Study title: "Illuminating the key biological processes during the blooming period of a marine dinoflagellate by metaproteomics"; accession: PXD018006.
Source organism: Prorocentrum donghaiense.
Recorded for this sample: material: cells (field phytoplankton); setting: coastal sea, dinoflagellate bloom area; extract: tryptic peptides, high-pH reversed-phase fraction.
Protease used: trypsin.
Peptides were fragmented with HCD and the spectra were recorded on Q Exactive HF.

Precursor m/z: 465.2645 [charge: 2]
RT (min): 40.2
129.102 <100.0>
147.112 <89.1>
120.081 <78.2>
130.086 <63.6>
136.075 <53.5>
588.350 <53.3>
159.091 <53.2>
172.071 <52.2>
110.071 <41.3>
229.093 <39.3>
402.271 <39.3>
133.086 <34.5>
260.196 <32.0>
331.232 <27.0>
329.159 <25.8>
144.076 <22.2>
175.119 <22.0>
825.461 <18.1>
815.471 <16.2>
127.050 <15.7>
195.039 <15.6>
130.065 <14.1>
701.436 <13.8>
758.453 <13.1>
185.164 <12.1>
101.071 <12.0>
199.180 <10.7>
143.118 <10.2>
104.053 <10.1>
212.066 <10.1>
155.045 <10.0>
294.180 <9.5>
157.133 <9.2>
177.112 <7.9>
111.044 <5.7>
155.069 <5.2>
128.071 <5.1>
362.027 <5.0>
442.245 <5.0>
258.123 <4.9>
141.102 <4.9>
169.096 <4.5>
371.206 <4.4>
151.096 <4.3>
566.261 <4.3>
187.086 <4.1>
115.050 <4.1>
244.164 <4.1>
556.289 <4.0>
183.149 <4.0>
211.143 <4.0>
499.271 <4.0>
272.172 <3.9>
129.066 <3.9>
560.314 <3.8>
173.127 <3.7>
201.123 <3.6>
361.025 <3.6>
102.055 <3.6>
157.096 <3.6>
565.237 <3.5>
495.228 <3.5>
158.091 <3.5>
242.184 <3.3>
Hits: {"NGGLWAALK": 0.99}
PTMs: none | Elemental formula: C43H68N12O11 | Calculated mass: 928.5131 Da | Precursor error: +1.5 ppm | Bonds covered: 8 of 8 | Source protein: NADPH--hemoprotein reductase (PCOR1329_LOCUS47173, A0ABN9UBX1)
Explained peaks:
* 147.112 = y1 +K
* 260.196 = y2 +L
* 331.232 = y3 +A
* 402.271 = y4 +A
* 588.350 = y5 +W
* 701.436 = y6 +L
* 758.453 = y7 +G
* 815.471 = y8 +G
* 172.071 = b2 +NG
* 229.093 = b3 +G
* 129.102 = y1-H2O
* 130.086 = y1-NH3
* 242.184 = y2-H2O
* 155.045 = b2-NH3
* 212.066 = b3-NH3
* 144.076 = a2
* 115.050 = int(GG)
* 258.123 = int(WA)
* 329.159 = int(WAA)
* 371.206 = int(LWA)
* 442.245 = int(LWAA)
* 159.091 = imm(W)